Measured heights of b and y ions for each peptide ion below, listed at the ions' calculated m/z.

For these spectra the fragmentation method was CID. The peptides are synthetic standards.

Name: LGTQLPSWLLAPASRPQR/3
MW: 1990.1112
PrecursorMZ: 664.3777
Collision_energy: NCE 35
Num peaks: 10
400.219 2 b4
406.230 1 y7^2
513.303 5 b5
647.873 2 y11^2
691.389 2 y12^2
739.915 100 y13^2
796.457 29 y14^2
860.486 12 y15^2
911.010 3 y16^2
939.521 6 y17^2

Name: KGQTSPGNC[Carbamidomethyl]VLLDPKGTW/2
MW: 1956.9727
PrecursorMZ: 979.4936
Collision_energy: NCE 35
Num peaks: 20
491.261 3 y4
502.262 2 b5
588.314 78 y5
703.341 6 y6
798.414 2 b15^2
816.425 4 y7
826.925 6 b16^2
877.449 12 b17^2
886.935 4 y16^2
915.446 5 y17^2
929.509 5 y8
930.410 3 b9
1028.578 1 y9
1029.478 5 b10
1142.562 6 b11
1188.608 2 y10
1255.646 13 b12
1370.673 100 b13
1456.725 6 y13
1543.757 1 y14

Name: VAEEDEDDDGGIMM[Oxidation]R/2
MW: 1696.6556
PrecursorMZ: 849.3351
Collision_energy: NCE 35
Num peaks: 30
300.155 4 b3
322.154 16 y2
429.198 9 b4
453.195 100 y3
455.691 3 y8^2
544.225 15 b5
566.279 16 y4
577.726 2 y10^2
623.300 39 y5
635.240 2 y11^2
673.268 19 b6
680.322 69 y6
699.761 9 y12^2
764.282 61 y13^2
788.294 19 b7
795.349 54 y7
799.801 21 y14^2
903.321 21 b8
910.376 50 y8
1018.348 36 b9
1025.403 78 y9
1075.370 14 b10
1132.391 15 b11
1154.445 45 y10
1245.475 57 b12
1269.472 59 y11
1376.516 18 b13
1398.515 28 y12
1523.551 12 b14
1527.557 8 y13

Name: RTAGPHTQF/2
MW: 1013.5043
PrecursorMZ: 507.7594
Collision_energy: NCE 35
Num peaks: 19
166.086 1 y1
258.156 2 b2
294.145 8 y2
310.667 19 b6^2
329.193 4 b3
343.666 1 y6^2
361.191 32 b7^2
386.215 10 b4
395.193 13 y3
425.220 100 b8^2
429.709 2 y8^2
483.267 6 b5
532.251 2 y4
620.326 58 b6
629.304 4 y5
686.326 3 y6
721.374 28 b7
757.363 2 y7
858.410 2 y8

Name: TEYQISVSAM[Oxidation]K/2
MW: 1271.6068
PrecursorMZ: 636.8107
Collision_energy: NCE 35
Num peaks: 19
231.098 25 b2
276.147 2 y5^2
294.148 6 y2
365.185 13 y3
376.205 2 y7^2
394.161 16 b3
440.234 2 y8^2
452.217 79 y4
522.219 100 b4
551.286 23 y5
586.287 4 y10^2
722.336 11 b6
751.402 55 y7
821.404 15 b7
879.460 28 y8
908.436 5 b8
979.473 1 b9
1042.524 58 y9
1126.509 4 b10